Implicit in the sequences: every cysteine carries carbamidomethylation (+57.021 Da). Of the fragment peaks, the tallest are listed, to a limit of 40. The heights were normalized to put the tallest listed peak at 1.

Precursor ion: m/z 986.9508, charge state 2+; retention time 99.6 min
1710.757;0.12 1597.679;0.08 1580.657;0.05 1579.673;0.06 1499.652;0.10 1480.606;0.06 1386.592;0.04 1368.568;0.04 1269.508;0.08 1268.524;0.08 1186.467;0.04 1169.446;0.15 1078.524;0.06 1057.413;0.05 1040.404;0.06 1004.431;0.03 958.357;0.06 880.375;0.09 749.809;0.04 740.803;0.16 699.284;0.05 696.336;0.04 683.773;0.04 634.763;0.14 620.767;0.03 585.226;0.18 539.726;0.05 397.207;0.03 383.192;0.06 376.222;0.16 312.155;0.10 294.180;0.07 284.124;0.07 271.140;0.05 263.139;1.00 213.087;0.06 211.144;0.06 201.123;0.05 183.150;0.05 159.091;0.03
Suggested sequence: NPHSDSELCEVETVLPF
Certainty: 99%
Formula: C85H129N21O31S | Monoisotopic mass: 1971.8884 Da | Precursor error: -0.7 ppm | Matched intensity: 70% | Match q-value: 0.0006 | Protein's organism: Giardia intestinalis | Observed mass: 1971.887 Da | Specificity: one end was not made by the enzyme
What each peak is: y2 at 263.139 | y3 at 376.222 | b8 at 880.375 | b9 at 1040.404 | b10 at 1169.446 | b10 2+ at 585.226 | b11 at 1268.524 | b11 2+ at 634.763 | b12 2+ at 699.284 | b13 2+ at 749.809 | b14 at 1597.679 | b15 at 1710.757 | b13-H2O at 1480.606 | b13-H2O 2+ at 740.803 | b14-H2O at 1579.673 | b14-NH3 at 1580.657 | internal-LP-CO at 183.150 | internal-TV at 201.123 | internal-LP at 211.144

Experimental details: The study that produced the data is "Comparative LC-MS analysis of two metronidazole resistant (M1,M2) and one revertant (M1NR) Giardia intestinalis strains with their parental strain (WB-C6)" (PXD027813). The sample was obtained from Giardia lamblia ATCC 50803. Sample conditions: material: trophozoite cells; medium: TYI-S-33; strain: WB-C6; genotype: parental, metronidazole sensitive. Enzyme used for proteolysis: trypsin. Fragmentation was carried out by HCD, with Q Exactive Plus as the instrument.